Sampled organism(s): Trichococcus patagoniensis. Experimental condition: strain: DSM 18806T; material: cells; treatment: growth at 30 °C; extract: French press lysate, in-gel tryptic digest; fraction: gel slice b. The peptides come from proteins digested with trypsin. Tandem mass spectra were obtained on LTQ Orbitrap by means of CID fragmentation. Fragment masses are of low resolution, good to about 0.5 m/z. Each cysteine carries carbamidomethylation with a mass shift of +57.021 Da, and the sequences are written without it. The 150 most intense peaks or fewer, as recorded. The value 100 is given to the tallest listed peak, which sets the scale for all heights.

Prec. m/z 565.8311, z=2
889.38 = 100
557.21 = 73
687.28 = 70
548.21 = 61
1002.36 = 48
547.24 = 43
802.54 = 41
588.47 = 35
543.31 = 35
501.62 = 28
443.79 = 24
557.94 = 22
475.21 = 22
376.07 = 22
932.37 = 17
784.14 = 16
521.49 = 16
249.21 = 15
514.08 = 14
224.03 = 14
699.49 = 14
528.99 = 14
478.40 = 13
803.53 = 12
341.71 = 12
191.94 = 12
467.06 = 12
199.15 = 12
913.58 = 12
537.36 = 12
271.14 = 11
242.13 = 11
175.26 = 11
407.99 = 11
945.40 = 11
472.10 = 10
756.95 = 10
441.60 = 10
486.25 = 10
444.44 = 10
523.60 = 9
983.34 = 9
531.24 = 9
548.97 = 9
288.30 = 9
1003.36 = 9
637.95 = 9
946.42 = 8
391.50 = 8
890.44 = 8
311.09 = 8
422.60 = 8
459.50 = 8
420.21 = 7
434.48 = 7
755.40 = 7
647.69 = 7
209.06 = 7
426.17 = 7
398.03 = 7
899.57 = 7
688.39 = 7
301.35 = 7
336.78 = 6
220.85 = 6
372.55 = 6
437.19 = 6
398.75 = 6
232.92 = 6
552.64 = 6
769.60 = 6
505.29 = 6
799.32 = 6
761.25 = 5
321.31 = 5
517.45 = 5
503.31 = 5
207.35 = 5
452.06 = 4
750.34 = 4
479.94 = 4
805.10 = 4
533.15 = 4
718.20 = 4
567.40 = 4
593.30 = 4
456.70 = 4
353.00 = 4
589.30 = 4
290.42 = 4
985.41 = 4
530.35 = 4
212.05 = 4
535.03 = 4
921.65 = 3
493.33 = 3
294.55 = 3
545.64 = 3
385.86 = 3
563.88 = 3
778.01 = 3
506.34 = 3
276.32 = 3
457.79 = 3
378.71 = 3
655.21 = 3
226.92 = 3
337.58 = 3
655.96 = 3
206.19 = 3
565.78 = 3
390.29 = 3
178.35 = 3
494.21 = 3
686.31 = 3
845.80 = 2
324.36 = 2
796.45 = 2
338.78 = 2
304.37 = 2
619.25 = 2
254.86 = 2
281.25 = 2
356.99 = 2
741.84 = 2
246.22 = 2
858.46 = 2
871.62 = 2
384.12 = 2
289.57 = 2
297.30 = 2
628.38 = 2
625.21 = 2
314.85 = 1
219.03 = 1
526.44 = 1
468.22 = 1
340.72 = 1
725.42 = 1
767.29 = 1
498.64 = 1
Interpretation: KISDVIVSNR, 0.99
Modified residues: none | Monoisotopic mass: 1129.6455 Da | Bond coverage: 8 of 9 | Source protein: UDP-glucose 6-dehydrogenase (C8U37_10235, A0A2T5IQ34) | Protein positions: 359-368 | Residues whose order the peaks leave open: S8-N9
Marked peaks:
- y1+, 175.26
- b2-H2O+, 224.03
- b2+, 242.13
- y2-H2O+, 271.14
- b3-H2O+, 311.09
- y3+, 376.07
- b4-H2O+, 426.17
- y4+, 475.21
- b5+, 543.31
- parent-H2O++, 557.21
- y5+, 588.47
- y5+ 13C, 589.30
- y6+, 687.28
- y6+ 13C, 688.39
- b7+, 755.40
- y7+, 802.54
- y7+ 13C, 803.53
- y8+, 889.38
- y8+ 13C, 890.44
- y9+, 1002.36
- y9+ 13C, 1003.36